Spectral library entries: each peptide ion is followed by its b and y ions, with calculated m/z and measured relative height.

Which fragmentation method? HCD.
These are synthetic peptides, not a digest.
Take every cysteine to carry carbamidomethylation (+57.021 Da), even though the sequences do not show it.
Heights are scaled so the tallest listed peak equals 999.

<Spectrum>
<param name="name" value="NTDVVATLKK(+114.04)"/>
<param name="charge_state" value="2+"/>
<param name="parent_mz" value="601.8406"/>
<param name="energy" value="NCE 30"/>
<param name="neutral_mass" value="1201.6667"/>
<mz>216.098 261.156 331.125 389.251 430.193 502.335 529.262 600.299 603.382 674.420 773.488 872.556 987.583 1088.631</mz>
<intensity>779 200 599 360 470 220 70 30 390 899 999 290 430 40</intensity>
<ion>"b2+" "y1+" "b3+" "y2+" "b4+" "y3+" "b5+" "b6+" "y4+" "y5+" "y6+" "y7+" "y8+" "y9+"</ion>
</Spectrum>

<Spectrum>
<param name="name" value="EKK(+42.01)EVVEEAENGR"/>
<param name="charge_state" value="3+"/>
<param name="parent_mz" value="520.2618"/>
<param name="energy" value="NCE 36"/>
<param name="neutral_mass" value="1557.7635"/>
<mz>175.119 232.140 258.145 346.183 428.250 475.226 546.263 557.293 656.361 675.306 804.348</mz>
<intensity>280 210 320 519 170 579 999 180 220 779 759</intensity>
<ion>"y1+" "y2+" "b2+" "y3+" "b3+" "y4+" "y5+" "b4+" "b5+" "y6+" "y7+"</ion>
</Spectrum>

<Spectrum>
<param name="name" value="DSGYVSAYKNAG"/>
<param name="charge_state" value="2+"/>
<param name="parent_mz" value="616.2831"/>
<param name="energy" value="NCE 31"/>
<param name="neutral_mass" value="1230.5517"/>
<mz>147.076 203.066 260.088 261.119 389.214 423.151 522.219 552.278 623.315 710.347 809.415 1085.490</mz>
<intensity>111 289 555 122 488 810 155 422 233 999 500 122</intensity>
<ion>"y2+" "b2+" "b3+" "y3+" "y4+" "b4+" "b5+" "y5+" "y6+" "y7+" "y8+" "b10+"</ion>
</Spectrum>

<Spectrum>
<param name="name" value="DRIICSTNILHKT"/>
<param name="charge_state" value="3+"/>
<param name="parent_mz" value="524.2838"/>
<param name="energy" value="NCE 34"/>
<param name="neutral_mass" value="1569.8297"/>
<mz>120.066 193.113 248.160 249.655 272.135 306.197 329.671 363.219 373.187 385.219 413.743 457.259 480.732 498.303 537.274 611.388 658.334 725.430 745.366 826.478 846.414 913.510 960.457 1073.541 1186.625</mz>
<intensity>250 20 310 70 100 40 140 50 20 699 50 20 20 999 50 110 200 150 140 40 80 40 130 40 10</intensity>
<ion>"y1+" "y3++" "y2+" "y4++" "b2+" "y5++" "b5++" "y6++" "b6++" "y3+" "y7++" "y8++" "b8++" "y4+" "y9++" "y5+" "b5+" "y6+" "b6+" "y7+" "b7+" "y8+" "b8+" "y9+" "y10+"</ion>
</Spectrum>

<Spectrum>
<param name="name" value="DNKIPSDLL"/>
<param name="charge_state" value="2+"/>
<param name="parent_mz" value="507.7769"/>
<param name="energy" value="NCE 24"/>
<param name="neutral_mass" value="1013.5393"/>
<mz>132.102 230.077 245.186 358.172 360.213 385.688 442.230 447.245 471.256 544.298 568.309 655.341 657.382 770.368 785.477 883.452</mz>
<intensity>579 110 190 270 20 250 250 30 889 999 50 40 140 909 150 549</intensity>
<ion>"y1+" "b2+" "y2+" "b3+" "y3+" "b7++" "b8++" "y4+" "b4+" "y5+" "b5+" "b6+" "y6+" "b7+" "y7+" "b8+"</ion>
</Spectrum>